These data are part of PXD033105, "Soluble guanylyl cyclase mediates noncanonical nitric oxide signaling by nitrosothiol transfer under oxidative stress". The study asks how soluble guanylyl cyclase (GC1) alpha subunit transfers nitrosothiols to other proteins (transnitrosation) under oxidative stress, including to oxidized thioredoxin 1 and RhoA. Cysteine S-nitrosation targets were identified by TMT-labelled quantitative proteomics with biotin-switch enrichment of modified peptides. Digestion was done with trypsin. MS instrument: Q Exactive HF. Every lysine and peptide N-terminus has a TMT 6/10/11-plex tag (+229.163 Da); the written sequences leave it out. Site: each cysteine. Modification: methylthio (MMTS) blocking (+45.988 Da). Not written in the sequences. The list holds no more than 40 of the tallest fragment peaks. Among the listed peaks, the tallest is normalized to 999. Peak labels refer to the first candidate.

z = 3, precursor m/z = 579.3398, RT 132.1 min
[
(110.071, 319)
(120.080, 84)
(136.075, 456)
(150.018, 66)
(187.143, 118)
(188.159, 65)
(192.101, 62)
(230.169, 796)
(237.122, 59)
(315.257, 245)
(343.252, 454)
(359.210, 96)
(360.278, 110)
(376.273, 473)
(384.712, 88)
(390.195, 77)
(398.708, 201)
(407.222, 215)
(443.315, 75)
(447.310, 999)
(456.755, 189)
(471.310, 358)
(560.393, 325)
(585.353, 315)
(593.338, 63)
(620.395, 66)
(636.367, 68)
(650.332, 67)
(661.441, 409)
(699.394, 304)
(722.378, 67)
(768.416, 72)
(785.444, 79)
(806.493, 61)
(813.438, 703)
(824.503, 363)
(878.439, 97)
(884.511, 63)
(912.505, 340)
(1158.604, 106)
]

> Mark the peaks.
y1 376.273, y2 447.310, y3 560.393, y4 661.441, y5 824.503, b1 343.252, b2 471.310, b3 585.353, b4 699.394, b5 813.438, b6 912.505, y5-H2O 806.493, b8-H2O 1158.604, a1 315.257, a2 443.315, a5 785.444, a6 884.511, immonium Y 136.075, intact tag 230.169

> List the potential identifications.
LQNNNVYTIAK
Probability correct: 0.99

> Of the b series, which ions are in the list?
b1, b2, b3, b4, b5 and b6.

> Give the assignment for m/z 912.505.
The signal at m/z 912.505 is annotated b6: the first 6 residues (LQNNNV), charge 1+.

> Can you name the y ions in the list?
y1, y2, y3, y4 and y5.